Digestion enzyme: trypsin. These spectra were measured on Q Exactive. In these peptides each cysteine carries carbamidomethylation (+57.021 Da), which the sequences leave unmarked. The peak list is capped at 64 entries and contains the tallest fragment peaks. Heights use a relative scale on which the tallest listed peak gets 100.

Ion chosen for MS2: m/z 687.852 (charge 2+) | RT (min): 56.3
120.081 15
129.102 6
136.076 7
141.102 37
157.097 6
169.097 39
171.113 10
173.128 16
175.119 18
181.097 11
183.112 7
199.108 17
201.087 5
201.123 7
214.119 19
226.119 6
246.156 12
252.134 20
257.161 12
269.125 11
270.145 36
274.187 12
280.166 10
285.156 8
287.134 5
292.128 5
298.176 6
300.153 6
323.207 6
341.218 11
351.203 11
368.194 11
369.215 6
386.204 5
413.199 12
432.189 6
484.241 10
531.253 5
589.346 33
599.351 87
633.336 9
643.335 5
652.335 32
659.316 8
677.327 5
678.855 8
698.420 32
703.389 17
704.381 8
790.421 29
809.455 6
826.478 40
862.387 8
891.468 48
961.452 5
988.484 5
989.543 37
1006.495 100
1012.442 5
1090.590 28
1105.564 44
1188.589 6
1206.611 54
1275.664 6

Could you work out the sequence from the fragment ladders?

Precursor (2+) at m/z 687.852: neutral mass 1373.689 Da.

From a start of water plus a proton (19.018), the y ions read from the C-terminal end:
y1 175.119: +156.101 = R
y2 246.156: +71.037 = A
y(n) 589.346: +343.190 = a stretch that the mass alone does not identify
y(n) 703.389: +114.043 = N
y(n) 790.421: +87.032 = S
y(n) 891.468: +101.047 = T
y(n) 1006.495: +115.027 = D
y(n) 1105.564: +99.069 = V
y(n) 1206.611: +101.047 = T
Taking the last y ion from MH+ leaves 168.09 = a gap that may be A + P (this step gives no order)

b ions, from the N-terminus, starting at a proton (1.007):
b2 169.097: +168.090 = a gap that may be A + P (this step gives no order)
b3 270.145: +101.048 = T
b4 369.215: +99.070 = V
b5 484.241: +115.026 = D

That gives <168.090>TVDTSN<343.190>AR; these steps do not settle the rest.

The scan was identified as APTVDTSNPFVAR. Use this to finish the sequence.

Gap 168.090 -> AP (168.090)
Gap 343.190 -> PFV (343.190)
The peptide's calculated mass is 1373.694 Da.

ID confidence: very strong, 99%
Peak annotations:
1006.495,y9
1206.611,y11
891.468,y8
1105.564,y10
169.097,b2
141.102,a2
270.145,b3
589.346,y5
652.335,y12 2+
790.421,y7
252.134,b3-H2O
175.119,y1
703.389,y6
199.108,PT internal
173.128,TV-CO internal
120.081,imm. F
246.156,y2
351.203,b4-H2O
341.218,a4
181.097,PT-H2O internal
171.113,VA internal
280.166,PTV-H2O internal
484.241,b5
678.855,precursor-H2O 2+
201.123,TV internal
183.112,TV-H2O internal
298.176,PTV internal
369.215,b4
988.484,y9-H2O
643.335,y12-H2O 2+
Probable co-eluting peptide: VGGATYQVPVEVR, charge 2, m/z 687.87; its peaks: b2 157.097, b3 214.119, y2 274.187, b4 285.156, b5 386.204, y5 599.351, b7 677.327, y6 698.420, y7 826.478, y8 989.543, y9 1090.590, y12 1275.664